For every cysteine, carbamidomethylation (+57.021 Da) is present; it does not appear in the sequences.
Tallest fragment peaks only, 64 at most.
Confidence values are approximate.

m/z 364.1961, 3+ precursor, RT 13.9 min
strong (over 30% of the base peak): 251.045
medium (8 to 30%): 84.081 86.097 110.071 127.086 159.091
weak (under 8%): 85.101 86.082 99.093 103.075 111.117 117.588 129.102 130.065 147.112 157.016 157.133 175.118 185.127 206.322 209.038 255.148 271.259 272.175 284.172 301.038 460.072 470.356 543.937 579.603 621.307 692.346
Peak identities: 84.081 (imm K-NH3), 86.097 (imm L/I), 110.071 (imm H), 129.102 (y1-H2O+), 147.112 (y1+), 159.091 (imm W), 284.172 (y2+), 621.307 (y5+), 692.346 (y6+)
Likeliest peptide: VWLAEAHHK
How sure: firm
Close rivals: none close
Precursor error: -5.0 ppm
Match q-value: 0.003
Observed mass: 1089.566 Da
Order not shown by the fragments: V1-L3, E5-H7

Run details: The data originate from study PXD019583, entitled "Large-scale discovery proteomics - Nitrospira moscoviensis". Taxonomy: Nitrospira moscoviensis. Conditions of this sample: run type: fraction series; strain: M-1; genome: NZ_CP011801.1; material: cells; medium: NOB mineral salts medium with nitrite; setting: membrane bioreactor, steady state; extract: soluble protein fraction, high pH reversed-phase fractionated; fraction: high pH fraction 5. Enzymatic digestion was performed using trypsin. Recorded on Q Exactive.